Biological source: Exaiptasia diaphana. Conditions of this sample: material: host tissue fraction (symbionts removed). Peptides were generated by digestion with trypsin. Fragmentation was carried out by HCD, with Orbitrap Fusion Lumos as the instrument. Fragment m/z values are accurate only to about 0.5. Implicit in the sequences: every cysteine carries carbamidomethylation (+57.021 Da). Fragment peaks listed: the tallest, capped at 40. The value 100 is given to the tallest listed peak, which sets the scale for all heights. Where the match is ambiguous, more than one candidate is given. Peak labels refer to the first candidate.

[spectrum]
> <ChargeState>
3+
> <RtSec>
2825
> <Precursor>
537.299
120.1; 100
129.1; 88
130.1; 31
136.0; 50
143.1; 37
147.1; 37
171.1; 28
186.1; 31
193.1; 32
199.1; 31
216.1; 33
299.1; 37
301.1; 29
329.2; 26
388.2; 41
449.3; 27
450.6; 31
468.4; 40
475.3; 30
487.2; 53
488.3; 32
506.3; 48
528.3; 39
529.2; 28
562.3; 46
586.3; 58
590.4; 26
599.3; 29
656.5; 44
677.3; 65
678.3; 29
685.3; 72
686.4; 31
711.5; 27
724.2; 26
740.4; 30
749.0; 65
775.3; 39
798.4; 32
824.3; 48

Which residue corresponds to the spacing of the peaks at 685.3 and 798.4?
Subtraction gives 113.1, which matches the residue mass of leucine or isoleucine (L/I) (113.1).

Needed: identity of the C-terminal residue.
Arginine [R].

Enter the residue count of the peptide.
The peptide is 15 residues long.

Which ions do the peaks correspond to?
y3	329.2
y5	487.2
y6	586.3
y7	685.3
y8	798.4
y9++	468.4
y12++	656.5
y14++	749.0
b2	171.1
b3	299.1
b10++	562.3
y13-H2O++	711.5
a2	143.1
imm. Y	136.0
y7 isotope	686.4

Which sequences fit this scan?
LGQYVNHIVVGTPGR, 0.99

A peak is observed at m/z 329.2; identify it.
m/z 329.2 is due to y3, that is, the last 3 residues (PGR), charge 1+.

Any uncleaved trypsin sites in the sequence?
No site was missed.

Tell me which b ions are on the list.
b2, b3 and b10.